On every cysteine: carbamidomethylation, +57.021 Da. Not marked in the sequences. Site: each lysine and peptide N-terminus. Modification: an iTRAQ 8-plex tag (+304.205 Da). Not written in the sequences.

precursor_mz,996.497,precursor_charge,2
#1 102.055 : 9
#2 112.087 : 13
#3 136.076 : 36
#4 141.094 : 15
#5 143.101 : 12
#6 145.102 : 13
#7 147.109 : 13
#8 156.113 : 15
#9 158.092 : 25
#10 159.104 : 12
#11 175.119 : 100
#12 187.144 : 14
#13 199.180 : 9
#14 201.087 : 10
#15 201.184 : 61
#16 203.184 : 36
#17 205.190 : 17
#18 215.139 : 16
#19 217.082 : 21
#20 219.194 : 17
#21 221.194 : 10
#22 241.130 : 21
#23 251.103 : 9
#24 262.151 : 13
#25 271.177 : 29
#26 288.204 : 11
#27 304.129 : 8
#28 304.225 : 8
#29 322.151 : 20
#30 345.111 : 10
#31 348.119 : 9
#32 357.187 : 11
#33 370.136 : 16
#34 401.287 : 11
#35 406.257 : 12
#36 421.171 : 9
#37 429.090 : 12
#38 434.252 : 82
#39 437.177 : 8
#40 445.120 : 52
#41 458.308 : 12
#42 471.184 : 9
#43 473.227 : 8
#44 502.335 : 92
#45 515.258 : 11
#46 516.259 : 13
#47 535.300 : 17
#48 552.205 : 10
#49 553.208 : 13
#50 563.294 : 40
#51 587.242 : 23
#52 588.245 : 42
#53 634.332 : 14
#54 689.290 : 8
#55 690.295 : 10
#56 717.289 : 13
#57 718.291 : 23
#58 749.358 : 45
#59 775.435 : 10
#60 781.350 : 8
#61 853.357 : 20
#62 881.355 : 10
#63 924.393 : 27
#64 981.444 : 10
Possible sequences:
* EEADYSAFGTDTLIR: 0.99
Modifications: only the fixed ones
Formula: C80[13C]7H134N21[15N]O31
Share of listed intensity explained: 48%
Backbone bonds with an ion: 9 of 14
Protein match: Par-6 (Partitioning defective 6) homolog beta (C. elegans) (Predicted) (Pard6b, A6JXM9)
Observed mass: 1990.979 Da
Labelled peaks:
102.055  imm. E
112.087  imm. R-NH3
136.076  imm. Y
158.092  y1-NH3
175.119  y1
187.144  internal TL-CO
201.087  internal EA
215.139  internal TL
217.082  internal TD
251.103  internal YS
271.177  y2-NH3
288.204  y2
401.287  y3
406.257  a1
421.171  internal FGTD
434.252  b1
502.335  y4
535.300  a2
563.294  b2
634.332  b3
749.358  b4
775.435  y7
981.444  b6-H2O

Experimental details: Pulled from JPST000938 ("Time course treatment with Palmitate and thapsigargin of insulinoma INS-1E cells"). This sample is of Rattus rattus origin. Sample details: material: INS-1E insulinoma cells; strain: INS-1E. The proteins were cleaved with trypsin. The peptide ions were fragmented by HCD; the mass spectrometer was LTQ Orbitrap Velos.